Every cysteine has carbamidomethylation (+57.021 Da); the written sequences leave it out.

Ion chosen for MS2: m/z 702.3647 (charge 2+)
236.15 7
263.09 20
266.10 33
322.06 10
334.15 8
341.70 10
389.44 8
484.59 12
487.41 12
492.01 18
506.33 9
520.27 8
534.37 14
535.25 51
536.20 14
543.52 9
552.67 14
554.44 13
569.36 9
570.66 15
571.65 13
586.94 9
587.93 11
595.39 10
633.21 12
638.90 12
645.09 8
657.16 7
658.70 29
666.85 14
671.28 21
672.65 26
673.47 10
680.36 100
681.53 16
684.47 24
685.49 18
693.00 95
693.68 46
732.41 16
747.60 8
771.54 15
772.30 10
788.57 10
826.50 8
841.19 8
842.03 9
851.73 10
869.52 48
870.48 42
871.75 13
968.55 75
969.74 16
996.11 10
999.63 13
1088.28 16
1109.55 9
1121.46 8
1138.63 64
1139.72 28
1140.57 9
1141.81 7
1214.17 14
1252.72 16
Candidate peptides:
1. DFAAEVVHPGDLK[Label:13C(6)] | near certain, 99%
Modified residues: a heavy SILAC label on K13
Elemental formula: C57[13C]6H96N16O20
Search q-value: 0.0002
Neutral mass: 1402.715 Da
Stretches of unproven order: P9-D11, L12-K13
Annotation:
236.15 7 ?
263.09 20 b2+
266.10 33 y2+
322.06 10 ?
334.15 8 b3+
341.70 10 ?
389.44 8 ?
484.59 12 ?
487.41 12 ?
492.01 18 ?
506.33 9 a5+
520.27 8 ?
534.37 14 b5+
535.25 51 y5+
536.20 14 y5+ isotope
543.52 9 ?
552.67 14 ?
554.44 13 ?
569.36 9 ?
570.66 15 ?
571.65 13 ?
586.94 9 ?
587.93 11 ?
595.39 10 ?
633.21 12 b6+
638.90 12 ?
645.09 8 y12++
657.16 7 ?
658.70 29 ?
666.85 14 ?
671.28 21 ?
672.65 26 y6+
673.47 10 y6+ isotope
680.36 100 ?
681.53 16 ?
684.47 24 ?
685.49 18 ?
693.00 95 p-H2O++
693.68 46 ?
732.41 16 b7+
747.60 8 ?
771.54 15 y7+
772.30 10 ?
788.57 10 ?
826.50 8 ?
841.19 8 ?
842.03 9 ?
851.73 10 ?
869.52 48 b8+
870.48 42 ?
871.75 13 ?
968.55 75 ?
969.74 16 ?
996.11 10 ?
999.63 13 y9+
1088.28 16 ?
1109.55 9 ?
1121.46 8 ?
1138.63 64 b11+
1139.72 28 b11+ isotope
1140.57 9 ?
1141.81 7 ?
1214.17 14 ?
1252.72 16 ?

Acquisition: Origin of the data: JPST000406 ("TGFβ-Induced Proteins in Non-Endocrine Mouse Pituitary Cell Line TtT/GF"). Species: Mus musculus. The sample: strain: TtT/GF; material: cultured cells; silac mix: vehicle (light) and TGFβ (heavy); fraction: fraction 3. Cleavage enzyme: trypsin. Data were collected on LTQ Orbitrap. The fragment scans are low resolution (about ±0.5 m/z).